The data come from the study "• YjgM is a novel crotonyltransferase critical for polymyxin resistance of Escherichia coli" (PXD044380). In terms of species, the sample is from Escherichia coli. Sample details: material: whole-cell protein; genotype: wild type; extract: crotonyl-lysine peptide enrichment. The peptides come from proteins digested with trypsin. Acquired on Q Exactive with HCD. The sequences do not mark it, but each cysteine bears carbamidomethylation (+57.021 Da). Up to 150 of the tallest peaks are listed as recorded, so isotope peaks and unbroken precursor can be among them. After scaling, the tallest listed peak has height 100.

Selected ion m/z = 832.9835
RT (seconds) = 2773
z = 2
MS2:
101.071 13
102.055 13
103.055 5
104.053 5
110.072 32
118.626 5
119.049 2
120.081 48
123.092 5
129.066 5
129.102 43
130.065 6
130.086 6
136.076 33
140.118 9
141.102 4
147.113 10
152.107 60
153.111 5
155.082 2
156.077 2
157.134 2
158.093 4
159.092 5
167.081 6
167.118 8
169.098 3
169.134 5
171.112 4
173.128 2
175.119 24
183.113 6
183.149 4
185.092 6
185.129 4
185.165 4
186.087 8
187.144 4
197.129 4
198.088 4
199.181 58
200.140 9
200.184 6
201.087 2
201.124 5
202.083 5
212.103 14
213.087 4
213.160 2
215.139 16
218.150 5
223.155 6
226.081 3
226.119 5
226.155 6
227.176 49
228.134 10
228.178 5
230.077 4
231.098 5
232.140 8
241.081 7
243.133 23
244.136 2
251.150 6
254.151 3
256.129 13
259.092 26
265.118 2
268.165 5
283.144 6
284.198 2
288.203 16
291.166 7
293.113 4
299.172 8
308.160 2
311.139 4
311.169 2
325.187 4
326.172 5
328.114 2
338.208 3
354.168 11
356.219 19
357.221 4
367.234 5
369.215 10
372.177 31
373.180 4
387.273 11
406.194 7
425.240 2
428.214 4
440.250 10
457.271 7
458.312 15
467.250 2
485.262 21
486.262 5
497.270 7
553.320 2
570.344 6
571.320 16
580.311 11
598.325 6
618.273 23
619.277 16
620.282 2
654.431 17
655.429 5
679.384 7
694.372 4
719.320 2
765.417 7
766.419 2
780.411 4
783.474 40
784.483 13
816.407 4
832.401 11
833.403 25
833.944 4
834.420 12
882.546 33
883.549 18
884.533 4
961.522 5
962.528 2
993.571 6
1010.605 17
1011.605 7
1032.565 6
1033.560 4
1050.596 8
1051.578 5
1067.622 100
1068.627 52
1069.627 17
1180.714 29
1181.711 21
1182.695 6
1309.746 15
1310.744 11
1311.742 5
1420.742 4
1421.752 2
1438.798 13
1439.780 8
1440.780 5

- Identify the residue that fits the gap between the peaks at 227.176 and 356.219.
  Difference 129.043, in line with glutamate (E) (residue mass 129.043).

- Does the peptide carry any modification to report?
  Yes: crotonylation on K10.

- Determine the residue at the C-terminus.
  Arginine [R].

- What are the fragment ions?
  y1 +R 175.119
y2 +L 288.203
y3 +V 387.273
y4 +A 458.312
y5 +K[Crotonyl] 654.431
y6 +E 783.474
y7 +V 882.546
y8 +Q 1010.605
y9 +G 1067.622
y10 +L 1180.714
y11 +E 1309.746
y12 +E 1438.798
b2 +LL 227.176
b3 +E 356.219
b4 +E 485.262
y1-NH3 158.093
y8-NH3 993.571
y9-NH3 1050.596
b3-H2O 338.208
b4-H2O 467.250
b7-H2O 765.417
a2 199.181
int(AVL) 284.198
int(LGQ) 299.172
int(LEE-H2O) 354.168
int(K[Crotonyl]AV) 367.234
int(LEE) 372.177
int(VEK[Crotonyl]) 425.240
int(ELGQ) 428.214
Q immonium 101.071
E immonium 102.055
a2 M+1 200.184
b2 M+1 228.178
b3 M+1 357.221
int(LEE) M+1 373.180
b4 M+1 486.262
y5 M+1 655.429
b7-H2O M+1 766.419
y6 M+1 784.483
y7 M+1 883.549
y8 M+1 1011.605
y9 M+1 1068.627
y9 M+2 1069.627
y10 M+1 1181.711
y11 M+1 1310.744
y11 M+2 1311.742

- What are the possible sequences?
  LLEELGQVEK[Crotonyl]AVLR (confidence 0.99)

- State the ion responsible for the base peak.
  Peak at m/z 1067.622, assigned y9: the last 9 residues (GQVEKAVLR), charge 1+.